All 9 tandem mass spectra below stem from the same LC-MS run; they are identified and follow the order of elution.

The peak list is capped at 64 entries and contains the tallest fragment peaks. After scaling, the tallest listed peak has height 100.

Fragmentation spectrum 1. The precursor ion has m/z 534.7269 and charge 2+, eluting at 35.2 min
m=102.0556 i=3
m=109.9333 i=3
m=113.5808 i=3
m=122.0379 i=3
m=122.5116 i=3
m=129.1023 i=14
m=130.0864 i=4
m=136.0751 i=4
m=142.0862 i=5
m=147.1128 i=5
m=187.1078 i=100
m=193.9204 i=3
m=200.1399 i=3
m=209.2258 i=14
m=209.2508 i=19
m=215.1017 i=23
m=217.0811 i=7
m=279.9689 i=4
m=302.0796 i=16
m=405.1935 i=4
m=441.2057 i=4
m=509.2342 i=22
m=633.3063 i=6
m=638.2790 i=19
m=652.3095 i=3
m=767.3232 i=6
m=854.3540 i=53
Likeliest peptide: DVSEESGW(diox)K
Estimated confidence: 0.85
Other contenders: none close
Mass error: -1.4 ppm
Fragment assignments: 187.1078 [a2]; 854.3540 [y7]; 215.1017 [b2]; 509.2342 [y4]; 638.2790 [y5]; 129.1023 [y1-H2O]; 217.0811 [int SE]; 767.3232 [y6]; 147.1128 [y1]; 130.0864 [y1-NH3]; 102.0556 [E immonium]

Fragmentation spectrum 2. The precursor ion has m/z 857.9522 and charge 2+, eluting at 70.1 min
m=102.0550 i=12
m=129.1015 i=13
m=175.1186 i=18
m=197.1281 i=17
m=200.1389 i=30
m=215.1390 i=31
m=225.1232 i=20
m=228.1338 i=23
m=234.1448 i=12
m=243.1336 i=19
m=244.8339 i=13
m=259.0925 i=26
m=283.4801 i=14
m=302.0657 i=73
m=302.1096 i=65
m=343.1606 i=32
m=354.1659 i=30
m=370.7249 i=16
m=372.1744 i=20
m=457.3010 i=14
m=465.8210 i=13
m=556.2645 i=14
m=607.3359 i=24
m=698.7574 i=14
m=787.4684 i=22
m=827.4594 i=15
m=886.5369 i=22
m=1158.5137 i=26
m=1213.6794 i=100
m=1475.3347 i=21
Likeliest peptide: ELEEPTEVEIELKR as its M+1 isotope
Estimated confidence: 0.90
Other contenders: none close
Fragment assignments: 1213.6794 [y10]; 215.1390 [a2]; 354.1659 [b3-H2O]; 259.0925 [int EE]; 607.3359 [y10++]; 886.5369 [y7]; 787.4684 [y6]; 372.1744 [b3]; 225.1232 [b2-H2O]; 243.1336 [b2]; 175.1186 [y1]; 556.2645 [int PTEVE]; 102.0550 [a1]

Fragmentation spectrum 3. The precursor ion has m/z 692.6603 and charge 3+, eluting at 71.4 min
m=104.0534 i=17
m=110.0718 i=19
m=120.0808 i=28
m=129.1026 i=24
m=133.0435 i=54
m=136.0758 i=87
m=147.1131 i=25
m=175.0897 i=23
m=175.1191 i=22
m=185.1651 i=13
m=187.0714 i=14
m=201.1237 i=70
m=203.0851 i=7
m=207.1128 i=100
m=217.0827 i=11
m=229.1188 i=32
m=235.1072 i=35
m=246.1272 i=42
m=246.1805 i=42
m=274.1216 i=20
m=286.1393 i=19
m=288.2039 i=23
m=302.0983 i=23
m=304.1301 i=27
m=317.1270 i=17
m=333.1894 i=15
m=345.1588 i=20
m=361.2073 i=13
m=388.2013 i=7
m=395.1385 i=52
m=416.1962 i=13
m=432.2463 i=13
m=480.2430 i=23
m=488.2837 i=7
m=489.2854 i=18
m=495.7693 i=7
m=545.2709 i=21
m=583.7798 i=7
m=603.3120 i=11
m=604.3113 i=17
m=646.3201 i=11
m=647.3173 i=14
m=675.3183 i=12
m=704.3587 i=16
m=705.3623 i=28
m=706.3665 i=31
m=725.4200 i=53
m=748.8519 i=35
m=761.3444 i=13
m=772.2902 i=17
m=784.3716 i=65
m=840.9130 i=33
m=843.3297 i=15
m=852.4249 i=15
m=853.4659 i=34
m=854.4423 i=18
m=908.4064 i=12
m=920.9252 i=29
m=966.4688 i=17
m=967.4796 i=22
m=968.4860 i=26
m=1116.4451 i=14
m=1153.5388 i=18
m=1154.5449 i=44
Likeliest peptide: AYC(cam)LAFDDEHGAPPVADVK as its M+1 isotope
Estimated confidence: 0.99
Other contenders: none close
Fragment assignments: 207.1128 [a2]; 136.0758 [Y immonium]; 784.3716 [y15++]; 133.0435 [C(cam) immonium]; 725.4200 [y7]; 395.1385 [b3]; 246.1805 [y2]; 246.1272 [int C(cam)L-CO]; 748.8519 [y14++]; 235.1072 [b2]; 853.4659 [y9]; 840.9130 [y16++]; 920.9252 [y17++]; 120.0808 [F immonium]; 147.1131 [y1]; 129.1026 [y1-H2O]; 480.2430 [int PPVAD]; 274.1216 [int C(cam)L]; 345.1588 [int C(cam)LA]; 110.0718 [H immonium]; 286.1393 [int VAD]; 187.0714 [int AD]; 361.2073 [y3]; 432.2463 [y4]; 675.3183 [y13++]; 495.7693 [y10++]

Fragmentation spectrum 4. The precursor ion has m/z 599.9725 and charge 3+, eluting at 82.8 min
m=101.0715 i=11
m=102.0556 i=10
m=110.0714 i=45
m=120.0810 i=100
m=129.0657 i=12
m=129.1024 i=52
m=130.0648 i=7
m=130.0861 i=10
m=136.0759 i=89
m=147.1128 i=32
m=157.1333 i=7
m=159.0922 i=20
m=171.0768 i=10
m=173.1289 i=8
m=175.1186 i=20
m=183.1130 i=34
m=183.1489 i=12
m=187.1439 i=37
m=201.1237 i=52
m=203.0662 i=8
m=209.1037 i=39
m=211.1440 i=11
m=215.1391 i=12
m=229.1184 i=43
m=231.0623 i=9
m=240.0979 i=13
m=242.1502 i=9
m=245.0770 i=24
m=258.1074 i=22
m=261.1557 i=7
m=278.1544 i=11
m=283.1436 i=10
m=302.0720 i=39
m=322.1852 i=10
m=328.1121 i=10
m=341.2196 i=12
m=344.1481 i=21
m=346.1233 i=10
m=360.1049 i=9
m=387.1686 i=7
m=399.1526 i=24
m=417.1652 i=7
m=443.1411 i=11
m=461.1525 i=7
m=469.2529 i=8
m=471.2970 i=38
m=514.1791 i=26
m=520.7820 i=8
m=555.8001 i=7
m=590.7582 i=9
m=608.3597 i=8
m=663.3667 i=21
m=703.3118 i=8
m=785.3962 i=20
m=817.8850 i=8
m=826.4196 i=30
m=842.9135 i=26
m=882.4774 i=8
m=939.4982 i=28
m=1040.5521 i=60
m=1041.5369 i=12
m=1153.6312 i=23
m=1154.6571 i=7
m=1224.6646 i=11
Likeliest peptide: IDDETALTLW(diox)HPNLK
Estimated confidence: 0.90
Other contenders: none close
Mass error: +0.7 ppm
Organism: Arabidopsis thaliana
Fragment assignments: 1040.5521 [y8]; 201.1237 [a2]; 129.1024 [y1-H2O]; 110.0714 [H immonium]; 229.1184 [b2]; 471.2970 [y4]; 147.1128 [y1]; 826.4196 [y6]; 939.4982 [y7]; 842.9135 [y14++]; 1153.6312 [y9]; 344.1481 [b3]; 663.3667 [y11++]; 785.3962 [y13++]; 159.0922 [W immonium]; 1224.6646 [y10]; 130.0861 [y1-NH3]; 102.0556 [E immonium]; 346.1233 [int DET]; 328.1121 [int DET-H2O]; 360.1049 [int DDE]; 520.7820 [y8++]; 608.3597 [y5]; 817.8850 [b14-NH3++]; 461.1525 [int DDET]; 417.1652 [int DETA]

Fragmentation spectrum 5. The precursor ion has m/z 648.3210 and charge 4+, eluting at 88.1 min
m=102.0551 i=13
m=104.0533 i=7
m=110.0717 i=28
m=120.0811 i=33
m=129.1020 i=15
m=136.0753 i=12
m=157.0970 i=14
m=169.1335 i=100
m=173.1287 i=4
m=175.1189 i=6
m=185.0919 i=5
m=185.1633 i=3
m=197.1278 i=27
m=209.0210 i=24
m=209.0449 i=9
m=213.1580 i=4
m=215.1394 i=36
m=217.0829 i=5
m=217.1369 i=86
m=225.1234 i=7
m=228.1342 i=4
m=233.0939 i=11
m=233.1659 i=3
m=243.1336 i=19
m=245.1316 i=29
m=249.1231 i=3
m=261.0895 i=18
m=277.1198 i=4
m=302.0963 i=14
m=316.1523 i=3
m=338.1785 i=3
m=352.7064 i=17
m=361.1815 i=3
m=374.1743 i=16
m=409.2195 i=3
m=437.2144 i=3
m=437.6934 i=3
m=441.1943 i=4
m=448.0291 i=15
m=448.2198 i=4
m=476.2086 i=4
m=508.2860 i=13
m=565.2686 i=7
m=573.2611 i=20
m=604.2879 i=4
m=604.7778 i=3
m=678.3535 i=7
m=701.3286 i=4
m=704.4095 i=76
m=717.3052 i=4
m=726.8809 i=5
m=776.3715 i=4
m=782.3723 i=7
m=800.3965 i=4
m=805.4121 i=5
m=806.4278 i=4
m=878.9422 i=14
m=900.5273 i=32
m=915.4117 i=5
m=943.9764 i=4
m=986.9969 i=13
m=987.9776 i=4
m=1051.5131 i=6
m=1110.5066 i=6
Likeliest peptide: LMELESEFSAHNYHPVPVVFSR as its M+2 isotope
Estimated confidence: 0.99
Other contenders: none close
Fragment assignments: 169.1335 [int PV-CO]; 217.1369 [a2]; 704.4095 [y6]; 215.1394 [int EL-CO]; 120.0811 [F immonium]; 900.5273 [y8]; 245.1316 [b2]; 110.0717 [H immonium]; 197.1278 [int PV]; 243.1336 [int EL]; 261.0895 [int ME]; 352.7064 [y6++]; 374.1743 [b3]; 878.9422 [y15++]; 508.2860 [y4]; 986.9969 [y17++]; 102.0551 [E immonium]; 136.0753 [Y immonium]; 233.0939 [int ME-CO]; 225.1234 [int EL-H2O]; 104.0533 [M immonium]; 175.1189 [y1]; 1051.5131 [y18++]; 217.0829 [int ES]; 805.4121 [y14++]; 277.1198 [int EF]; 776.3715 [b20+++]; 701.3286 [y18+++]; 409.2195 [y3]; 249.1231 [int EF-CO]

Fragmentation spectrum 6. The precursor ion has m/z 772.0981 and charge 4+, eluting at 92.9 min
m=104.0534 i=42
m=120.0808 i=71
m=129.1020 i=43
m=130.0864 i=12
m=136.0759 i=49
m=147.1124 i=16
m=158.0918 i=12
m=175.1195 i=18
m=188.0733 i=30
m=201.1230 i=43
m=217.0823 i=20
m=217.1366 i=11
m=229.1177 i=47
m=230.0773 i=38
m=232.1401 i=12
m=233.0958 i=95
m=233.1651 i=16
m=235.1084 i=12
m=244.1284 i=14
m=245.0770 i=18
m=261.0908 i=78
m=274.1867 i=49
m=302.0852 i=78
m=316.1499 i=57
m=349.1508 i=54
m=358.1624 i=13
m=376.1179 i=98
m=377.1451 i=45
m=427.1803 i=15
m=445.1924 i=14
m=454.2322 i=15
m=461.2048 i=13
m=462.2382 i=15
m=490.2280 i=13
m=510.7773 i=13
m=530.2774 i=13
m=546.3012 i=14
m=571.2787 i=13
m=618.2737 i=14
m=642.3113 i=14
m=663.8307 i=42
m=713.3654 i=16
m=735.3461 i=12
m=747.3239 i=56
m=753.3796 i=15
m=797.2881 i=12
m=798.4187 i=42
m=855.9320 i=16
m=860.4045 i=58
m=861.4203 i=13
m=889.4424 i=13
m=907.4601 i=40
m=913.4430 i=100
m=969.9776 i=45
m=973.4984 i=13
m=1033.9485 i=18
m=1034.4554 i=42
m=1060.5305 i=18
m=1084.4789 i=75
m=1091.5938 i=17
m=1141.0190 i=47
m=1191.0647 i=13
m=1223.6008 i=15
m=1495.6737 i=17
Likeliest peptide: MEDLSEVITSAEFHPTHC(cam)NMLAYSSSK as its M+1 isotope
Estimated confidence: 0.90
Other contenders: none close
Fragment assignments: 376.1179 [b3]; 233.0958 [a2]; 261.0908 [b2]; 1084.4789 [y19++]; 120.0808 [F immonium]; 316.1499 [int DLS]; 136.0759 [Y immonium]; 1141.0190 [y20++]; 129.1020 [y1-H2O]; 1034.4554 [y18++ M+1]; 104.0534 [M immonium]; 1033.9485 [y18++]; 1495.6737 [y13]; 147.1124 [y1]; 445.1924 [int EDLS]; 642.3113 [y6]; 571.2787 [y5]; 358.1624 [int EDL]; 130.0864 [y1-NH3]

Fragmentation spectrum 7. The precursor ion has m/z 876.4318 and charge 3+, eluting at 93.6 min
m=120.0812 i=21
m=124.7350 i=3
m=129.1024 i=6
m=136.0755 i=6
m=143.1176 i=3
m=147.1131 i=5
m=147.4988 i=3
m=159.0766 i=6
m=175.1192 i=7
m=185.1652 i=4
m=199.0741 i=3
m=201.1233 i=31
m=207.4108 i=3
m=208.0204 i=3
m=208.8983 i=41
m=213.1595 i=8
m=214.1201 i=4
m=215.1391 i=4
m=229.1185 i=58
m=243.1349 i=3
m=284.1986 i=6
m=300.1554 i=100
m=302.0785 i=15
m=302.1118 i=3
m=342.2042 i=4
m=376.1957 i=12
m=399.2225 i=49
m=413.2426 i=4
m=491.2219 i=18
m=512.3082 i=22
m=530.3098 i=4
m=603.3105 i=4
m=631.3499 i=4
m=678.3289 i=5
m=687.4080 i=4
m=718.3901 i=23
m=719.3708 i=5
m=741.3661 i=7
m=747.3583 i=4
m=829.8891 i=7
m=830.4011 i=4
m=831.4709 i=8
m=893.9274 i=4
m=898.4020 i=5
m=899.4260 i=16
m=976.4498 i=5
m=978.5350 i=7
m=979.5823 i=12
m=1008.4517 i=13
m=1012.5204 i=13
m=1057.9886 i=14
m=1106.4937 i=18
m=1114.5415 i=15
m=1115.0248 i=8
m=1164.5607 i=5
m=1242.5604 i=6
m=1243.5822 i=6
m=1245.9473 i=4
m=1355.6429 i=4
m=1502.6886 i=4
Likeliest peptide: DLAVLVNDQGVM(ox)IDDIGTHIDNSR as its M+1 isotope
Estimated confidence: 0.99
Other contenders: none close
Fragment assignments: 300.1554 [b3]; 229.1185 [b2]; 399.2225 [b4]; 201.1233 [a2]; 512.3082 [b5]; 491.2219 [y4]; 899.4260 [y8]; 1114.5415 [y20++]; 1057.9886 [y19++]; 1008.4517 [y18++]; 1012.5204 [y9]; 376.1957 [y3]; 213.1595 [int VL]; 175.1192 [y1]; 741.3661 [y6]; 829.8891 [y15++]; 284.1986 [int LAV]; 1242.5604 [y11]; 159.0766 [int GT]; 678.3289 [y12++]; 1355.6429 [y12]; 1502.6886 [y13]; 185.1652 [int VL-CO]; 893.9274 [y16++]; 214.1201 [int VN]

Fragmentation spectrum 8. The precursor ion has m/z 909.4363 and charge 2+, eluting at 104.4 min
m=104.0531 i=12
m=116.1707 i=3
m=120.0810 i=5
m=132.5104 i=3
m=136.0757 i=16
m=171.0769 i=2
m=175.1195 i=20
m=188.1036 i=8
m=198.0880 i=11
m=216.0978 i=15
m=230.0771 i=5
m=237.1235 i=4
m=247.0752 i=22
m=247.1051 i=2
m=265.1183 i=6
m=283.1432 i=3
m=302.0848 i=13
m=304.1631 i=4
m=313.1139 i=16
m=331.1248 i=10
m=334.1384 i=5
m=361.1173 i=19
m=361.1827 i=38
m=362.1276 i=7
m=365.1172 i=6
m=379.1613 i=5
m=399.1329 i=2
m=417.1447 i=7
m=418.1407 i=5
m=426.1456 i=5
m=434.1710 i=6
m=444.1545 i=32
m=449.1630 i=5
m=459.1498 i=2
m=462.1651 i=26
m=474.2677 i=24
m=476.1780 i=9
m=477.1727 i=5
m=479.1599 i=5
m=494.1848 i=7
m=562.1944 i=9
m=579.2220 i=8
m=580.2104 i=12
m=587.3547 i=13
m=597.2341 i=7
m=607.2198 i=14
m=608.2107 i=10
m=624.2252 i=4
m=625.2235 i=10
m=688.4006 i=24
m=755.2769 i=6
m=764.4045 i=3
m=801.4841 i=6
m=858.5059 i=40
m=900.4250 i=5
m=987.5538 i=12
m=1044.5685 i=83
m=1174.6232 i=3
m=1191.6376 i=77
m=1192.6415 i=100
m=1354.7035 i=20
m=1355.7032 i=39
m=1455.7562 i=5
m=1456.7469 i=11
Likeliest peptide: MDNTYFGEGLTLLGER as its M+2 isotope
Estimated confidence: 0.99
Other contenders: none close
Fragment assignments: 1192.6415 [y11 M+1]; 1044.5685 [y10]; 1191.6376 [y11]; 858.5059 [y8]; 1355.7032 [y12 M+1]; 361.1827 [y3]; 444.1545 [b4-H2O]; 462.1651 [b4]; 688.4006 [y6]; 474.2677 [y4]; 247.0752 [b2]; 1354.7035 [y12]; 175.1195 [y1]; 361.1173 [b3]; 313.1139 [int DNT-H2O]; 136.0757 [Y immonium]; 216.0978 [int NT]; 607.2198 [b5-H2O]; 587.3547 [y5]; 987.5538 [y9]; 104.0531 [M immonium]; 1456.7469 [y13 M+1]; 198.0880 [int NT-H2O]; 331.1248 [int DNT]; 625.2235 [b5]; 608.2107 [b5-NH3]; 188.1036 [int NT-CO]; 597.2341 [a5]; 801.4841 [y7]; 434.1710 [a4]; 755.2769 [b6-NH3]; 265.1183 [int TY]; 334.1384 [int FGE]; 230.0771 [int DN]; 379.1613 [int NTY]; 1455.7562 [y13]; 120.0810 [F immonium]; 237.1235 [int TY-CO]; 304.1631 [y2]; 1174.6232 [y11-NH3]

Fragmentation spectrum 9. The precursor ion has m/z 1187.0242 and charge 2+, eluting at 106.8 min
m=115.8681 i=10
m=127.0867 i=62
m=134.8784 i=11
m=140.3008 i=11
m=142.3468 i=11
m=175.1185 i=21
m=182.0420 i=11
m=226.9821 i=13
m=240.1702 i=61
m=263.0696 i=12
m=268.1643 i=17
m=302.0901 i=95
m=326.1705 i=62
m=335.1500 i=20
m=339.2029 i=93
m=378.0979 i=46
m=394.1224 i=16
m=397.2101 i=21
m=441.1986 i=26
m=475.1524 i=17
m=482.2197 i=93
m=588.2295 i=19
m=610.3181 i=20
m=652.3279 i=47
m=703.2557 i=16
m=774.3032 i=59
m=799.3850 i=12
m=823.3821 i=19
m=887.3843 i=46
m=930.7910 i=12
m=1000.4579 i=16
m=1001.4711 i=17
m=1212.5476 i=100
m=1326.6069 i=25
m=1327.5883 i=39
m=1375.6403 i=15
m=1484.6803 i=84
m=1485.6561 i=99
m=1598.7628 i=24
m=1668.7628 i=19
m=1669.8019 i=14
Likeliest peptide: DM(ox)DPLDALGTNPDSNFGIFC(cam)R as its M+2 isotope
Estimated confidence: 0.99
Other contenders: none close
Fragment assignments: 1212.5476 [y10]; 482.2197 [y3]; 1484.6803 [y13]; 326.1705 [int DPL]; 774.3032 [b7]; 652.3279 [y5]; 887.3843 [b8]; 378.0979 [b3]; 441.1986 [int DPLD]; 1326.6069 [y11]; 175.1185 [y1]; 397.2101 [int PLDA]; 335.1500 [y2]; 823.3821 [b8-CH4SO]; 588.2295 [b5]; 1668.7628 [y15]; 475.1524 [b4]; 703.2557 [b6]; 1000.4579 [y8]; 263.0696 [b2]; 799.3850 [y6]

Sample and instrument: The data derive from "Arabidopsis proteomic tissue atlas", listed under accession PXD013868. The sample under study is from Arabidopsis thaliana. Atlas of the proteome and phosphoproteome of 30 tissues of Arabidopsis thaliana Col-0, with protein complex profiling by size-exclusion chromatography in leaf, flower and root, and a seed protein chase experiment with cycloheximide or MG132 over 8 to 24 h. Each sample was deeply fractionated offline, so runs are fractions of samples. Experimental condition: strain: Columbia-0; genotype: wild type. Proteins were subjected to digestion with trypsin. Acquisition: HCD on Q Exactive HF.